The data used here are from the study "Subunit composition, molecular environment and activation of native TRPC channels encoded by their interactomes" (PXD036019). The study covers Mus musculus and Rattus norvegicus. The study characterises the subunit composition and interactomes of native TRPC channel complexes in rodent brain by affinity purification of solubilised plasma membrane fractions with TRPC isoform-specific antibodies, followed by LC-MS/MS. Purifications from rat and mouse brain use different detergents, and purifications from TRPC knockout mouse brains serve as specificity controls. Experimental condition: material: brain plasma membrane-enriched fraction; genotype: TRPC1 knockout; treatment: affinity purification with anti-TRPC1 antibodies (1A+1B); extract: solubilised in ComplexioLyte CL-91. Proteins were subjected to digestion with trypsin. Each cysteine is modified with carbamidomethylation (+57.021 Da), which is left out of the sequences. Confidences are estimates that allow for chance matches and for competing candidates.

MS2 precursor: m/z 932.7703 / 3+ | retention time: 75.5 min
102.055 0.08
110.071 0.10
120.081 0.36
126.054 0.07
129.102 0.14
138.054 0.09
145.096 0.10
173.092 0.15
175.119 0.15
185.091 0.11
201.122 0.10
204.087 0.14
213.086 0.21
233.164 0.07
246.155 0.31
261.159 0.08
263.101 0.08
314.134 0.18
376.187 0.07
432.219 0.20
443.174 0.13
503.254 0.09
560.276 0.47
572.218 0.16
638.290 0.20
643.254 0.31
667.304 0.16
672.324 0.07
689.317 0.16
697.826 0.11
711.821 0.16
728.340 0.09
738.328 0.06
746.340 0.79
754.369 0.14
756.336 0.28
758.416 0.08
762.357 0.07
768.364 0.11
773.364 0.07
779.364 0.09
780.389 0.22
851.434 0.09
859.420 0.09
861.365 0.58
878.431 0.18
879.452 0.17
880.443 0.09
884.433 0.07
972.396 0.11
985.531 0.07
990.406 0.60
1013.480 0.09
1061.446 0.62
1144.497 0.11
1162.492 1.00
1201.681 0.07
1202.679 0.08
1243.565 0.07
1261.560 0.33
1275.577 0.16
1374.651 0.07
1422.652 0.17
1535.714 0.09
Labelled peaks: 102.055 immonium E, 120.081 immonium F, 145.096 internal TA-28, 173.092 internal TA, 175.119 y1, 185.091 a2, 201.122 internal VT, 213.086 b2, 233.164 internal FL-28, 246.155 y2, 261.159 internal FL, 263.101 internal FD, 314.134 b3, 376.187 internal DFL, 432.219 y4, 443.174 b4, 503.254 y5, 560.276 y6, 572.218 b5, 638.290 b11^2, 643.254 b6, 689.317 y7, 711.821 b12^2, 728.340 a7, 738.328 b7-18, 746.340 y8, 756.336 b7, 768.364 b13^2, 859.420 b15-18^2, 861.365 y9, 884.433 b8, 972.396 y10-18, 990.406 y10, 1013.480 b9, 1061.446 y11, 1162.492 y12, 1243.565 y13-18, 1261.560 y13, 1275.577 b11, 1374.651 y14, 1422.652 b12, 1535.714 b13
Possible peptides: {"PDTEEALKEFDFLVTAEDGEGAGEAR": "high"}
Molecular formula: C120H182N30O47; Precursor mass error: +4.2 ppm; Explained intensity: 79%; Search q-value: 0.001; Observed mass: 2795.289 Da